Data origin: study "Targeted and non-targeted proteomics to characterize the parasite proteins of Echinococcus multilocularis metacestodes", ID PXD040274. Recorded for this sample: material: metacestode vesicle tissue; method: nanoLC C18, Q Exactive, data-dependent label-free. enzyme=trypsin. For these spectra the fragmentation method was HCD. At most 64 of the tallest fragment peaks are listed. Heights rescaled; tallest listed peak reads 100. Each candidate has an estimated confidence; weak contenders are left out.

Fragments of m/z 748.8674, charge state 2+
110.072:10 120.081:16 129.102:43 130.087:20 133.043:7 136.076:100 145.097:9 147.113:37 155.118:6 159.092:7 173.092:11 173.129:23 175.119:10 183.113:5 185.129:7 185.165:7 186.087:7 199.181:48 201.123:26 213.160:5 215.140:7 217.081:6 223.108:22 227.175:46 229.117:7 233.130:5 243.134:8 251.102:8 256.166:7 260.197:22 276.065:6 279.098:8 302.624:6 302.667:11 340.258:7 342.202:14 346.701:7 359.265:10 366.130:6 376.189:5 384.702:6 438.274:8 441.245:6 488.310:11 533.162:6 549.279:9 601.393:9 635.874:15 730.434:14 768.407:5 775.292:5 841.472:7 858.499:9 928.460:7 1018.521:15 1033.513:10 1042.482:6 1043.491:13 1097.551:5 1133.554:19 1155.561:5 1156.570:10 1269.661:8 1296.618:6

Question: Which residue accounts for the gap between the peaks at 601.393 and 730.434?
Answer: That is a gap of 129.041, so it matches glutamate (E) (residue mass 129.043).

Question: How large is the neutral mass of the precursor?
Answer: 1495.720 Da, obtained as 2 × (m/z − 1.00728).

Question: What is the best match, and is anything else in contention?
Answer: LSYDC[+57.0215]QELEVLK [99%]

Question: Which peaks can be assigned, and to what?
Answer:
147.11  y1
260.20  y2
359.27  y3
488.31  y4
601.39  y5
730.43  y6
858.50  y7
1018.52  y8
1133.55  y9
1296.62  y10
201.12  b2
129.10  y1-H2O
130.09  y1-NH3
841.47  y7-NH3
183.11  b2-H2O
173.13  a2
342.20  int LEV
366.13  int SYD
133.04  immonium C(cam)
136.08  immonium Y